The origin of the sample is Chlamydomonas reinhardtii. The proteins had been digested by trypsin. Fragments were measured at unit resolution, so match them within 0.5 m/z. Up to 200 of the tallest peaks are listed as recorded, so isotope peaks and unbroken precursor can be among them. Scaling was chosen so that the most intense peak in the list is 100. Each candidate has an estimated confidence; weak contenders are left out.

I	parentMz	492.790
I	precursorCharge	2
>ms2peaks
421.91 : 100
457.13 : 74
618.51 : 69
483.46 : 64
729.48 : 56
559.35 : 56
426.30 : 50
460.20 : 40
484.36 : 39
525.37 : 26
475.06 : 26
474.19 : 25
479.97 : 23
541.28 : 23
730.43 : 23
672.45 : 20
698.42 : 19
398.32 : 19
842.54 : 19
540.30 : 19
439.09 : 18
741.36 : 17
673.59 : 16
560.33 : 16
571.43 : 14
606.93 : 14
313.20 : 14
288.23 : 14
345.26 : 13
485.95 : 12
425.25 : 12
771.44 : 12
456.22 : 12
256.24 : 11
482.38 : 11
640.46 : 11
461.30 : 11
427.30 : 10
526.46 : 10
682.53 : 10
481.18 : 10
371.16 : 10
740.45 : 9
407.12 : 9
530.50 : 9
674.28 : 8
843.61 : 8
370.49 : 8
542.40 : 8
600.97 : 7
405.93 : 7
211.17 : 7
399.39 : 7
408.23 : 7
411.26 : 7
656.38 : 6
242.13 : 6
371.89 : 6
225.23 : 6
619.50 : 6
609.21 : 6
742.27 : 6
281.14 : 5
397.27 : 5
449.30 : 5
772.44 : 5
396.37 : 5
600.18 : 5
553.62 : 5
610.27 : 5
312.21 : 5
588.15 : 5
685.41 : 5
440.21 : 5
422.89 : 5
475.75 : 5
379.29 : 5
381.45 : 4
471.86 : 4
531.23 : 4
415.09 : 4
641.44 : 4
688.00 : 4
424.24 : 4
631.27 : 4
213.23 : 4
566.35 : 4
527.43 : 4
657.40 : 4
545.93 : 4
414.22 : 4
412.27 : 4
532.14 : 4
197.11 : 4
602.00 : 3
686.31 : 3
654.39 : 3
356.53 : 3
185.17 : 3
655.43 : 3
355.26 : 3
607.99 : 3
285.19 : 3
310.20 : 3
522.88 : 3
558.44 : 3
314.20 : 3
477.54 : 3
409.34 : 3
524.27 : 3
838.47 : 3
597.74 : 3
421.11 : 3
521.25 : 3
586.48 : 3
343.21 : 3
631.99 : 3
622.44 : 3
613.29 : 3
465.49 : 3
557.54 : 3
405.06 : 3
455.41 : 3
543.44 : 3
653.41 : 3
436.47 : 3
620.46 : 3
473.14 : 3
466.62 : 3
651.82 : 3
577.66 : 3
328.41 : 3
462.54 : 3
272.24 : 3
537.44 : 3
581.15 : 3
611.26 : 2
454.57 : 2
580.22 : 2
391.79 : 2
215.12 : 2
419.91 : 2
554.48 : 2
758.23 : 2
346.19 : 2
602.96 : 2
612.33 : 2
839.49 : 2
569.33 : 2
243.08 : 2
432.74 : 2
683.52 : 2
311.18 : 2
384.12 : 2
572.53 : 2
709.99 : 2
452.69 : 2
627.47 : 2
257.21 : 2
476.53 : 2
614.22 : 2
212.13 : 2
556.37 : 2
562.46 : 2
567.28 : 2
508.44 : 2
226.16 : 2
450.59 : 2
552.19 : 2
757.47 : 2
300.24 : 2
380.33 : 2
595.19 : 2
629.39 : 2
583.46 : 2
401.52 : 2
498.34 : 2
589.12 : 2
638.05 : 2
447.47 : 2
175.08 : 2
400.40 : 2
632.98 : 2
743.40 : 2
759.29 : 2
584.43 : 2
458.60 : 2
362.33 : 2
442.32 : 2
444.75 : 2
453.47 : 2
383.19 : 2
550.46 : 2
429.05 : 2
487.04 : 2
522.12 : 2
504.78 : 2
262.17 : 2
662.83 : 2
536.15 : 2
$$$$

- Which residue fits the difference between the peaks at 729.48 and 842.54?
  The difference is 113.06, which corresponds to leucine or isoleucine (L/I), residue mass 113.08.

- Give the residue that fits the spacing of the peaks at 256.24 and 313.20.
  Gap of 56.96 observed, consistent with residue mass 57.02 for glycine (G).

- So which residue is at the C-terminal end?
  Residue: lysine (K).

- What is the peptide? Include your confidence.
  #1 AALGLVDPTK (prob. 0.99)

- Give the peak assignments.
  256.24 (b3); 285.19 (a4); 313.20 (b4); 345.26 (y3); 398.32 (a5); 421.91 (y8(2+)); 426.30 (b5); 427.30 (b5 13C); 457.13 (y9(2+)); 460.20 (y4); 461.30 (y4 13C); 483.46 (precursor-H2O(2+)); 525.37 (b6); 526.46 (b6 13C); 541.28 (y5-H2O); 559.35 (y5); 560.33 (y5 13C); 640.46 (b7); 641.44 (b7 13C); 672.45 (y6); 729.48 (y7); 730.43 (y7 13C); 838.47 (b9); 842.54 (y8); 843.61 (y8 13C)